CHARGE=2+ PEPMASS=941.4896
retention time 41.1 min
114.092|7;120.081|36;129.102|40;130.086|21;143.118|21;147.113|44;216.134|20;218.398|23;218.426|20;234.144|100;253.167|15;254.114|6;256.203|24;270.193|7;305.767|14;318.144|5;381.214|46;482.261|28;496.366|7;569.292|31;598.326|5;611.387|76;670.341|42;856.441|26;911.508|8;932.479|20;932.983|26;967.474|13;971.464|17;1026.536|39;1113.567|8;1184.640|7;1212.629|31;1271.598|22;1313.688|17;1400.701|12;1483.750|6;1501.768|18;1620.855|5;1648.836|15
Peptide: [Carbamidomethyl]-GELLEAIKRDFGSFDK - 0.30; alternatively VRLLEGETLSVQC[Carbamidomethyl]SYK - 0.20
The evidence is split between these peptides.
Peak labels for the first candidate:
114.092|7 (none);120.081|36 (immonium F);129.102|40 (y1-H2O);130.086|21 (y1-NH3);143.118|21 (none);147.113|44 (y1);216.134|20 (none);218.398|23 (none);218.426|20 (none);234.144|100 (none);253.167|15 (none);254.114|6 (none);256.203|24 (none);270.193|7 (none);305.767|14 (none);318.144|5 (none);381.214|46 (none);482.261|28 (none);496.366|7 (none);569.292|31 (none);598.326|5 (none);611.387|76 (none);670.341|42 (b6);856.441|26 (none);911.508|8 (b8);932.479|20 (parent-H2O++);932.983|26 (parent-NH3++);967.474|13 (none);971.464|17 (y8);1026.536|39 (none);1113.567|8 (none);1184.640|7 (none);1212.629|31 (y10);1271.598|22 (none);1313.688|17 (none);1400.701|12 (none);1483.750|6 (none);1501.768|18 (none);1620.855|5 (b14);1648.836|15 (none)

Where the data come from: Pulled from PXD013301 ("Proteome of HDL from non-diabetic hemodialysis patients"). Taxonomy: Homo sapiens. Sample conditions: material: HDL from plasma; clinical group: healthy control (potential kidney donor). Digestion protease: trypsin. MS/MS acquired on Q Exactive.